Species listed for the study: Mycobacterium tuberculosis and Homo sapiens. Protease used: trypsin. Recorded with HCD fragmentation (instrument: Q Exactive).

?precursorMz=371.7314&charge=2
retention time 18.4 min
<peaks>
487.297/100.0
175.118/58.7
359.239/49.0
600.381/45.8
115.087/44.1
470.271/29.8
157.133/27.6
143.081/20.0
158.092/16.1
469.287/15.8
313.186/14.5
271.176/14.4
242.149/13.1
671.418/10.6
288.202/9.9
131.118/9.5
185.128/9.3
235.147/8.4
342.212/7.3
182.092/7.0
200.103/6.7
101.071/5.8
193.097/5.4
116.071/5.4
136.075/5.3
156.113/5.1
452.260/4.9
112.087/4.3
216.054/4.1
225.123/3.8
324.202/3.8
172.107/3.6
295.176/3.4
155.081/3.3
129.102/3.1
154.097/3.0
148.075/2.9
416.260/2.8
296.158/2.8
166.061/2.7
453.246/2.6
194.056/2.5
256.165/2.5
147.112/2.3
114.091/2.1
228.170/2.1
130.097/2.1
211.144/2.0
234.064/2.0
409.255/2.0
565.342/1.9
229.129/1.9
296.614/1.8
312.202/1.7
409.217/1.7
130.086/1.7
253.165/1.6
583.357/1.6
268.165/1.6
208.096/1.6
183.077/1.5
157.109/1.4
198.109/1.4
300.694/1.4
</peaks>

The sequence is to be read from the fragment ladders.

Precursor m/z = 371.7314, charge = 2+, neutral mass = 741.448 Da.

In the y series, reading runs from the C-terminus and begins at water plus a proton (19.018):
y1 175.118: +156.100 = R
y2 288.202: +113.084 = L/I
y3 359.239: +71.037 = A
y4 487.297: +128.058 = Q
y5 600.381: +113.084 = L/I
y6 671.418: +71.037 = A
Remaining mass between the last y ion and MH+: 71.04 = A

The b ions, taken from the N-terminus, build up from a proton (1.007):
b2 143.081: +142.074 = a mass that would fit A + A
b3 256.165: +113.084 = L/I

Matched peptide: AAIQALR. Calculated mass: 741.450 Da. The mass differences alone cannot distinguish L from I.

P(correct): 0.99
Annotated peaks: 101.071 -> imm Q, 112.087 -> imm R-NH3, 115.087 -> a2+, 143.081 -> b2+, 157.109 -> y1-H2O+, 157.133 -> internal-AI-CO, 158.092 -> y1-NH3+, 172.107 -> internal-QA-CO, 175.118 -> y1+, 185.128 -> internal-AI, 200.103 -> internal-QA, 228.170 -> a3+, 242.149 -> internal-IQ, 256.165 -> b3+, 271.176 -> y2-NH3+, 288.202 -> y2+, 300.694 -> y5++, 313.186 -> internal-AIQ, 342.212 -> y3-NH3+, 359.239 -> y3+, 469.287 -> y4-H2O+, 470.271 -> y4-NH3+, 487.297 -> y4+, 583.357 -> y5-NH3+, 600.381 -> y5+, 671.418 -> y6+